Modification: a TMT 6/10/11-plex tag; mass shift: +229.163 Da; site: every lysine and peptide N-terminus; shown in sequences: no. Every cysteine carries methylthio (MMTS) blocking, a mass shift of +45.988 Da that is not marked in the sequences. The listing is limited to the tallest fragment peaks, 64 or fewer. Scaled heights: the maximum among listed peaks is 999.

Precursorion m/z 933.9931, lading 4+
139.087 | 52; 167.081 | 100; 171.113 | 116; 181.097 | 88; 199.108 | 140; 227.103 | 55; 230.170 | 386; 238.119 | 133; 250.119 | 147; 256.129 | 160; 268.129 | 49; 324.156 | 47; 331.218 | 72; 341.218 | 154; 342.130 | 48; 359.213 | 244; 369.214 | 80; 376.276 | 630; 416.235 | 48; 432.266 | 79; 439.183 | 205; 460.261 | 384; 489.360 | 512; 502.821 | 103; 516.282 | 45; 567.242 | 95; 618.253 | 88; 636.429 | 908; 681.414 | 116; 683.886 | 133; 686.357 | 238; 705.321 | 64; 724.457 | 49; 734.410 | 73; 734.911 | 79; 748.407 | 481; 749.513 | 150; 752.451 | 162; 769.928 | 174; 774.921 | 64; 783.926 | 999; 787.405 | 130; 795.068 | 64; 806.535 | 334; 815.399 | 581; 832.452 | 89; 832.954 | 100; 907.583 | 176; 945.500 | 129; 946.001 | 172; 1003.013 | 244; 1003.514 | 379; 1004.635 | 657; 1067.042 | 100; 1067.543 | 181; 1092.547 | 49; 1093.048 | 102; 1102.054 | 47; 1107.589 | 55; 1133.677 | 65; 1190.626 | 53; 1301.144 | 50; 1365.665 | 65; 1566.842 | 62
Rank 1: Q(-17.03)TPEEPPKEAPPEDQSPTAEEPTGIFLK
Match confidence: speculative
Assignments: y3 636.429, y7 1004.635, y1 376.276, y2 489.360, tag ion 230.170, y5 806.535, internal-PPED 439.183, y6 907.583, internal-PPKEA 752.451, internal-PTG 256.129, y4 749.513, internal-PTG-18 238.119, internal-EPPK 681.414, y7^2+ 502.821, b16-18^2+ isotope 1093.048, internal-PPEDQ 567.242, internal-PTGI 369.214, y8 1133.677, b10^2+ 774.921, b16-18^2+ 1092.547, internal-PED 342.130, internal-EPP 324.156, internal-PTGIF 516.282

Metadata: Sample origin: Mus musculus. Sample conditions: strain: C57BL/6J; material: quadriceps muscle; extract: TiO2 phosphopeptide enrichment (acetyl-lysine flow-through); sex: female; mixed groups: young, aged, aged + Corylin, pooled reference. Peptides were generated by digestion with trypsin. What were the spectra measured on? Orbitrap Fusion Lumos.